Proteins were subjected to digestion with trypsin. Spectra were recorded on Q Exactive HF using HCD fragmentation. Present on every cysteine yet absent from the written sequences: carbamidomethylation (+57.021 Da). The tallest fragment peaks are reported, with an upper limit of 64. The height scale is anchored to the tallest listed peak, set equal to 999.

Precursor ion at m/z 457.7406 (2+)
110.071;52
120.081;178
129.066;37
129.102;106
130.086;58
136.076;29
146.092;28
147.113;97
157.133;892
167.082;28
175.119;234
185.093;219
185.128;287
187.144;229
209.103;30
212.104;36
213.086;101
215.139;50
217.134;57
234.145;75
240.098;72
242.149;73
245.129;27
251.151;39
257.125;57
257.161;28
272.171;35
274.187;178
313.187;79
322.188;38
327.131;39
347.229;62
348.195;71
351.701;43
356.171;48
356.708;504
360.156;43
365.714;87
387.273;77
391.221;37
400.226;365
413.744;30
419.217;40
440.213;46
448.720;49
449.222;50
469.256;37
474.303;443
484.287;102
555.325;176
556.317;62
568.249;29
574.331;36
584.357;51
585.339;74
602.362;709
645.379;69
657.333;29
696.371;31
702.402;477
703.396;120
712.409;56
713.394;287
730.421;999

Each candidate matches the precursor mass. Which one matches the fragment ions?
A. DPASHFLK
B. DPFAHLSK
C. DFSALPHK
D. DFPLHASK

(B)

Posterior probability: 0.99
Annotated peaks: y(7)++ 400.226, a(2) 185.093, imm(F) 120.081, y(5) 555.325, y(1)-H2O 129.102, y(4) 484.287, b(2) 213.086, y(1) 147.113, y(2) 234.145, y(3) 347.229, y(1)-NH3 130.086, imm(H) 110.071, precursor-NH3++ 449.222, int. FAH 356.171, y(6)++ 351.701, b(3) 360.156, int. AHL 322.188, int. FAHL 469.256, y(7)-H2O++ 391.221, b(5) 568.249
Probable co-eluting peptide: ALQQSLVR (2+), giving y(1) 175.119, b(2) 185.128, y(2) 274.187, b(3) 313.187, y(3) 387.273, y(4) 474.303, y(5) 602.362, y(6) 730.421